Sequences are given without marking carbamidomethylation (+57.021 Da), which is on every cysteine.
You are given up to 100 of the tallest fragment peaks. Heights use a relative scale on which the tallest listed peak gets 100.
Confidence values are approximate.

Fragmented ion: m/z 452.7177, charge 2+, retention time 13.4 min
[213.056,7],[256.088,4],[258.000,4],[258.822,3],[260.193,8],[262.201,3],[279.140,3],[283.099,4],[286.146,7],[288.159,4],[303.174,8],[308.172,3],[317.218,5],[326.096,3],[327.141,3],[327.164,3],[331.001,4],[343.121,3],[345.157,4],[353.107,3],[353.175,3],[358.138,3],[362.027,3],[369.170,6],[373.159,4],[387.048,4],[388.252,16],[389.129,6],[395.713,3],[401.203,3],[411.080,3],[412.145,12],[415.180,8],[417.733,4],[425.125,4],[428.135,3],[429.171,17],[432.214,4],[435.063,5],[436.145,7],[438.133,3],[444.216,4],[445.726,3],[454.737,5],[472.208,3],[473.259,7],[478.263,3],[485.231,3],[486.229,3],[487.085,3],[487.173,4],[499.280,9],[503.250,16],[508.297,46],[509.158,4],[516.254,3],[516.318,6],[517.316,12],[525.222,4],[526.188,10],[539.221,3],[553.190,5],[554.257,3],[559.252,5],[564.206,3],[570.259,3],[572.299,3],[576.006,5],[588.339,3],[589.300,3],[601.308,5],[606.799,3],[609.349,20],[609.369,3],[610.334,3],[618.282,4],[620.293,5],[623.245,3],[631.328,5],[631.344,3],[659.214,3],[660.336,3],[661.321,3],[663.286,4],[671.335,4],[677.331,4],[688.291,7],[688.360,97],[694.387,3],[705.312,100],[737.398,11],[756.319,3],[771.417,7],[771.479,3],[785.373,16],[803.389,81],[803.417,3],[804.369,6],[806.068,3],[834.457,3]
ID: TDGDQAGIK
Match probability: 99%
Modified residues: none; Matched intensity: 32%; Taxon: Caulobacter vibrioides
Fragment ions: 256.088 = b3-H2O, 260.193 = y2, 317.218 = y3, 388.252 = y4, 389.129 = b4, 444.216 = precursor-NH3++, 499.280 = y5-NH3, 516.318 = y5, 631.344 = y6, 671.335 = y7-NH3, 688.360 = y7, 785.373 = y8-H2O, 803.389 = y8

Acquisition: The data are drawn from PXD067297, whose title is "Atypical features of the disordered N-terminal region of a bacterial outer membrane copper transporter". The specimen is from Caulobacter vibrioides NA1000. Sample details: strain: NA1000; medium: PYE. The proteins had been digested by trypsin. Note that the instrument was timsTOF Pro.